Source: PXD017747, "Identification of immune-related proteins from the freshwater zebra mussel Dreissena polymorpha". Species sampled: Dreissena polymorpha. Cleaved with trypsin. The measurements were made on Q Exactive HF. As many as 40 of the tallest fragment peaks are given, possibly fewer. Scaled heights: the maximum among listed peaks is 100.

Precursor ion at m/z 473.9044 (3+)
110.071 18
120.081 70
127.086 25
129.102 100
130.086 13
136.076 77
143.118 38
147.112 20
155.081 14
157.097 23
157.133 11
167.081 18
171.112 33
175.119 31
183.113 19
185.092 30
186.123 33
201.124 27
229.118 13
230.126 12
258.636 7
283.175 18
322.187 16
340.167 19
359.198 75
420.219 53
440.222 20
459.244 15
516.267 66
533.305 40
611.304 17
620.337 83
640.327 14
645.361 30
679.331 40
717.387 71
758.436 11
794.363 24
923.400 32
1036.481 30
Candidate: TPGKLEDYGHRF (high, 99%)
Modified residues: none | Elemental formula: C64H94N18O19 | Calculated mass: 1418.6943 Da | Precursor error: -2.0 ppm | Explained intensity: 40% | Bond coverage: 9 of 11 | Protein match: NADH dehydrogenase [ubiquinone] 1 alpha subcomplex subunit 7 (DPMN_073903, A0A9D4BMT2) | Precursor neutral mass: 1418.691 Da
Peak annotations:
110.071 18 immonium H
120.081 70 immonium F
127.086 25 ?
129.102 100 ?
130.086 13 ?
136.076 77 immonium Y
143.118 38 ?
147.112 20 ?
155.081 14 ?
157.097 23 ?
157.133 11 ?
167.081 18 ?
171.112 33 a2+
175.119 31 ?
183.113 19 ?
185.092 30 ?
186.123 33 ?
201.124 27 ?
229.118 13 ?
230.126 12 y3++
258.636 7 y4++
283.175 18 int(PGK)
322.187 16 y2+
340.167 19 y5++
359.198 75 ?
420.219 53 ?
440.222 20 y11+++
459.244 15 y3+
516.267 66 y4+
533.305 40 ?
611.304 17 y10++
620.337 83 ?
640.327 14 int(PGKLED)
645.361 30 ?
679.331 40 y5+
717.387 71 ?
758.436 11 ?
794.363 24 y6+
923.400 32 y7+
1036.481 30 y8+